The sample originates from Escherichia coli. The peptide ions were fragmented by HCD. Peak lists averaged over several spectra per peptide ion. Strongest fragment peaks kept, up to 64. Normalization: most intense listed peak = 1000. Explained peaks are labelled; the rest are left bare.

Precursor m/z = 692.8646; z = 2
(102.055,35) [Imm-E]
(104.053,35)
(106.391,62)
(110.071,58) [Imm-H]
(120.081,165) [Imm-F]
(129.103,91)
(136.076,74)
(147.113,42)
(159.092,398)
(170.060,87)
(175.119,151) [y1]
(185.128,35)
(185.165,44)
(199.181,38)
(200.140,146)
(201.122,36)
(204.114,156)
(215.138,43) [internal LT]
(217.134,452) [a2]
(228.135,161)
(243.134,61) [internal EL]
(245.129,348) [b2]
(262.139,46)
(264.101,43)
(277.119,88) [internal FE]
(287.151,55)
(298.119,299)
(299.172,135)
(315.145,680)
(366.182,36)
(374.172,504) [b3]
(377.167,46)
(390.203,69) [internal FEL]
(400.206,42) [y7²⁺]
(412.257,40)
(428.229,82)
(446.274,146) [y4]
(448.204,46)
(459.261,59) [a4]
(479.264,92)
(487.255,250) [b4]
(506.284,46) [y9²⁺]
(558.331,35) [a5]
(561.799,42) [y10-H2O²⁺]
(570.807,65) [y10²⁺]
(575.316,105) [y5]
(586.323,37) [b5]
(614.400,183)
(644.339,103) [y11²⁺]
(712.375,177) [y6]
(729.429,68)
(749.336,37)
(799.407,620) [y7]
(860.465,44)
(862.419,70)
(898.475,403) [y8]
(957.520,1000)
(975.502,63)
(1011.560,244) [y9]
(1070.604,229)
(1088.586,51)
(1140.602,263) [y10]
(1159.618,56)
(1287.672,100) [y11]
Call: PFELVSHEGLTR
How sure: high
Modified residues: none
Chemical formula: C62H97N17O19
Bonds covered: 9 of 11
From protein: Formyltetrahydrofolate deformylase (purU, P37051)
Order taken from the database: G9-T11